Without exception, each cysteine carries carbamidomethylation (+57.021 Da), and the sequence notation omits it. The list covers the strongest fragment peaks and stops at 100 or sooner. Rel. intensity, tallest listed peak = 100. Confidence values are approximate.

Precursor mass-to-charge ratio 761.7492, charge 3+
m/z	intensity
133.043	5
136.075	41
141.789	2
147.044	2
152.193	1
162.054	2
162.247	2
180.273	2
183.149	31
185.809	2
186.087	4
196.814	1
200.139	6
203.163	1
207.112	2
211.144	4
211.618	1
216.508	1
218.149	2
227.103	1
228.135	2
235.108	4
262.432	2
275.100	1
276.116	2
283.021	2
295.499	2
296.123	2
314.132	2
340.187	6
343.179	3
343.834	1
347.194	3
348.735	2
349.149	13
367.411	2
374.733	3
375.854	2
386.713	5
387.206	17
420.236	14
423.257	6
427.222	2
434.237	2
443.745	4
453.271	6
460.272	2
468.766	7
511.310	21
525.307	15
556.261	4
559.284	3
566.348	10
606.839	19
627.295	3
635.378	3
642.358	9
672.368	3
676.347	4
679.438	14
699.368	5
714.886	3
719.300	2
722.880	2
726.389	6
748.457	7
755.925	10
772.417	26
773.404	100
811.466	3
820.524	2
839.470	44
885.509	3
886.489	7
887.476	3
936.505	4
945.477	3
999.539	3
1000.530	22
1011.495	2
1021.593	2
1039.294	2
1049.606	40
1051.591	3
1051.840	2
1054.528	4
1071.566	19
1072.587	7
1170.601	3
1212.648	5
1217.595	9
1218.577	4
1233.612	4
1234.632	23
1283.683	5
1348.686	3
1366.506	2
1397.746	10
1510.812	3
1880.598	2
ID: IPEIILCPIYANLPSELQ[Deamidated]AK
How sure: 0.80
Also possible: PIEIILCPIYANLPSELQ[Deamidated]AK - 0.20
Precursor neutral mass: 2282.226 Da
Fragment ions under the best match: 133.04 is immonium C(cam), 136.08 is immonium Y, 183.15 is a2, 186.09 is int. AN, 200.14 is y2-H2O, 207.11 is int. YA-CO, 211.14 is b2, 218.15 is y2, 227.10 is int. PE, 228.14 is int. NL, 235.11 is int. YA, 296.12 is int. PSE-H2O, 314.13 is int. PSE, 340.19 is b3, 347.19 is y3, 349.15 is int. YAN, 387.21 is y7^2, 443.75 is y8^2, 453.27 is b4, 460.27 is y4, 556.26 is int. PSELQ[Deamidated], 559.28 is int. PIYAN, 566.35 is b5, 627.30 is int. PSELQ[Deamidated]A, 672.37 is int. PIYANL, 676.35 is y6, 679.44 is b6, 722.88 is y13^2, 726.39 is int. PEIILC, 773.40 is y7, 839.47 is b7, 886.49 is y8, 936.51 is b8, 1000.53 is y9, 1049.61 is b9, 1054.53 is y10-NH3, 1071.57 is y10, 1212.65 is b10, 1217.60 is y11-NH3, 1234.63 is y11, 1283.68 is b11, 1397.75 is b12, 1510.81 is b13

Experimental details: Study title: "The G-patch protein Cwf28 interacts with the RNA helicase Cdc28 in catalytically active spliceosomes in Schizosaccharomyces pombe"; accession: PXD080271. Source species: Schizosaccharomyces pombe. Recorded for this sample: strain: h- cwf28-TAP::KanMX4; genotype: Cwf28 C-terminally TAP-tagged; material: tandem affinity purification eluate from cells; treatment: bait: Cwf28-TAP; medium: YE + 5S, 32 °C; extract: tandem affinity purification, tryptic digest. Digestion of the proteins employed trypsin. For these measurements the instrument was LTQ Orbitrap Elite and fragmentation was done by HCD.